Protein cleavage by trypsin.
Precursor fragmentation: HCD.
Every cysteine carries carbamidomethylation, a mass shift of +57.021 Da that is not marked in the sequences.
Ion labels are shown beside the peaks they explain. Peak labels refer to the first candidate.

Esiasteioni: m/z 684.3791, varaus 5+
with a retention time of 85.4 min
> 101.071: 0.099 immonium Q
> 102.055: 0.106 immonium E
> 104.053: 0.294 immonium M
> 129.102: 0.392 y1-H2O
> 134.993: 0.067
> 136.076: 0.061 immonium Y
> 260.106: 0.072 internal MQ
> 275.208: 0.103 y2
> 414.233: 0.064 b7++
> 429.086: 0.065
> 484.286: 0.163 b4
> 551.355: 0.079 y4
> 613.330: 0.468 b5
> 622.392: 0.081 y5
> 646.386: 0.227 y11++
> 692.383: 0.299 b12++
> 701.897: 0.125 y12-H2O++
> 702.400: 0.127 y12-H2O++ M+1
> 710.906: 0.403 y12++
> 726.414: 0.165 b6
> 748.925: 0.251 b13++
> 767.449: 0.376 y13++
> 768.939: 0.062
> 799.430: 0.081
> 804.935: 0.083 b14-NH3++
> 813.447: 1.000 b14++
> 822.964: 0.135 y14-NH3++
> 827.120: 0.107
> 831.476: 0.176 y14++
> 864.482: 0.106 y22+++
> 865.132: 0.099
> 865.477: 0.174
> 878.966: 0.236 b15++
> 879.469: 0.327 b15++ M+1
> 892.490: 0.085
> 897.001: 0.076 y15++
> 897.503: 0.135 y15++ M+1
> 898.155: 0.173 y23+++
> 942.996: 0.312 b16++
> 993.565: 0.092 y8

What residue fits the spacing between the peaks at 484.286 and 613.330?
The gap is 129.044, which matches glutamate (E), residue mass 129.043.

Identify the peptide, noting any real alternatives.
RVLDELTLARTDLEMQIEGLKEELAYLKK [0.99]

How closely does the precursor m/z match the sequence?
Using the theoretical m/z of 684.3791, one obtains an error of +0.1 ppm.